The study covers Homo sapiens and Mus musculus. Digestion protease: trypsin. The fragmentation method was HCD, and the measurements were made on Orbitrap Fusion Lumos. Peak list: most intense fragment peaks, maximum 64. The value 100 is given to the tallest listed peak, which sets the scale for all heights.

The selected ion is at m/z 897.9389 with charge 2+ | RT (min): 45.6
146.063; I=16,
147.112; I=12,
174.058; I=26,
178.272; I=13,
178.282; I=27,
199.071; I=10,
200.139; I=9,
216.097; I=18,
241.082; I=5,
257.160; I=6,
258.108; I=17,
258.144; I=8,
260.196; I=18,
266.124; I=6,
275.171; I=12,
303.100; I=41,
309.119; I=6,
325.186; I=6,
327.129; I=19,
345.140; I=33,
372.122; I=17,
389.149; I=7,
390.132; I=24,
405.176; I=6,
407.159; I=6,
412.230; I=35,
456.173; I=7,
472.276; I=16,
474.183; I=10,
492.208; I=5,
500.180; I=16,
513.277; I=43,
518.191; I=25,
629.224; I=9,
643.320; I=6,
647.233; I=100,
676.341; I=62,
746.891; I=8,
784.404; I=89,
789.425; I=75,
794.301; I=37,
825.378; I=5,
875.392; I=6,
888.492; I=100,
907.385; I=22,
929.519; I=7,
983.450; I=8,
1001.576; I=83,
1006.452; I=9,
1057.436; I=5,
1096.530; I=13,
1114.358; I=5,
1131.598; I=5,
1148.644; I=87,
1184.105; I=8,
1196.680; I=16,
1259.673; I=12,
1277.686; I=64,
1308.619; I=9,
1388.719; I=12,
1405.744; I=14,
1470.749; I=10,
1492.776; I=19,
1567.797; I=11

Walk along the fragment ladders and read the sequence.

Taking the precursor at m/z 897.9389 with its charge of 2+, we get a neutral mass of 1793.863 Da.

y ladder, starting at 19.018 for water plus a proton, read from the C-terminus:
y1 147.112: +128.094 = K
y2 275.171: +128.059 = Q
y3 412.230: +137.059 = H
y4 513.277: +101.047 = T
y5 676.341: +163.064 = Y
y6 789.425: +113.084 = L/I
y7 888.492: +99.067 = V
y8 1001.576: +113.084 = L/I
y9 1148.644: +147.068 = F
y10 1277.686: +129.042 = E
y11 1405.744: +128.058 = Q
y12 1492.776: +87.032 = S
Between the last y ion and the whole peptide (MH+): 302.09 = a gap that this step does not resolve

b ladder from the N-terminus, baseline proton = 1.007:
b1 174.058: +173.051 = M with the terminal +42.01
b2 303.100: +129.042 = E
b3 390.132: +87.032 = S
b4 518.191: +128.059 = Q
b5 647.233: +129.042 = E
b6 794.301: +147.068 = F
b7 907.385: +113.084 = L/I
b8 1006.452: +99.067 = V

[Acetyl]-MESQEFIVLYTHQK, calculated mass 1793.866 Da, is the peptide that was matched. The ladders do not distinguish L from I.

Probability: 0.99
Peak identities: 147.112 y1 | 275.171 y2 | 412.230 y3 | 513.277 y4 | 676.341 y5 | 789.425 y6 | 888.492 y7 | 1001.576 y8 | 1148.644 y9 | 1277.686 y10 | 1405.744 y11 | 1492.776 y12 | 746.891 y12^2 | 174.058 b1 | 303.100 b2 | 390.132 b3 | 518.191 b4 | 647.233 b5 | 794.301 b6 | 907.385 b7 | 1006.452 b8 | 257.160 y2-H2O | 258.144 y2-NH3 | 1259.673 y10-H2O | 1388.719 y11-NH3 | 372.122 b3-H2O | 500.180 b4-H2O | 629.224 b5-H2O | 146.063 a1 | 216.097 int SQ | 258.108 int QE | 266.124 int HQ | 327.129 int ESQ-H2O | 345.140 int ESQ | 405.176 int QEF | 474.183 int ESQE | 492.208 int SQEF